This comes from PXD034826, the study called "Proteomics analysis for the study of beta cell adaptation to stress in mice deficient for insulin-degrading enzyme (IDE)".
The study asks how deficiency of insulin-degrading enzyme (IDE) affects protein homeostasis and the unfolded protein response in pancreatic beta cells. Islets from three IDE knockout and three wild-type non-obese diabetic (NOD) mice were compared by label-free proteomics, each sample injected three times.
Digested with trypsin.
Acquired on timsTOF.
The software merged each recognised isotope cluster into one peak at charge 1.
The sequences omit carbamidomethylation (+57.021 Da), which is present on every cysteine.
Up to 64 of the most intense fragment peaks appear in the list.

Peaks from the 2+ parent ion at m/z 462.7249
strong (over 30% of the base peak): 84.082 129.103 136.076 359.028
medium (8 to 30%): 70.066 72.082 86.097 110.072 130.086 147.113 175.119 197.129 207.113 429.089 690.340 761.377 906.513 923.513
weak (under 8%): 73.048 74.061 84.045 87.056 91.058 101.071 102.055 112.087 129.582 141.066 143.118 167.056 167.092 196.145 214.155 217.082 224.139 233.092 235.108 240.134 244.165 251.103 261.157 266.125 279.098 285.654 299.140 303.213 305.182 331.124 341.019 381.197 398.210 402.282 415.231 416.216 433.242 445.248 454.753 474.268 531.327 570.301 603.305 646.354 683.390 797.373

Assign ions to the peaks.
147.113  y1
261.157  y2
474.268  y4
603.305  y5
690.340  y6
761.377  y7
381.197  y7^2
235.108  b2
129.103  y1-H2O
130.086  y1-NH3
207.113  a2
331.124  int. SEN
72.082  V immonium
84.045  E-H2O immonium
84.082  K-NH3 immonium
87.056  N immonium
102.055  E immonium
136.076  Y immonium

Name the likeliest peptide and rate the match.
YASENVNK
P(correct): 0.99

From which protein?
Ras-related protein Rab-1A (Rab1a, P62821), residues 112 to 119 (other genes whose proteins hold it: 1).

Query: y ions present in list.
y1, y2, y4, y5, y6 and y7.